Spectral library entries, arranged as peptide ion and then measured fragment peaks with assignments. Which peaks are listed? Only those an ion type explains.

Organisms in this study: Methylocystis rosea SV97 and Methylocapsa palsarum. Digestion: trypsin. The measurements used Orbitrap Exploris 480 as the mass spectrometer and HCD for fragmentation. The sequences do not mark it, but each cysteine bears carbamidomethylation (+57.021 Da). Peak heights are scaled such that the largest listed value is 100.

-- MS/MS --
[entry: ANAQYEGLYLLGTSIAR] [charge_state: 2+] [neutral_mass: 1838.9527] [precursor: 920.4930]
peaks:
175.12: 13 = y1; 186.09: 42 = b2; 200.10: 10 = internal AQ; 246.16: 9 = y2; 257.13: 36 = b3;
368.16: 8 = b4-17; 385.19: 20 = b4; 446.27: 11 = y4; 531.22: 14 = b5-17; 547.32: 14 = y5;
548.24: 18 = b5; 604.34: 65 = y6; 717.43: 45 = y7; 993.58: 80 = y9; 1106.66: 21 = y10;
1123.54: 10 = b10; 1163.68: 100 = y11; 1292.73: 75 = y12; 1455.79: 89 = y13; 1583.85: 12 = y14
Est. probability: 0.99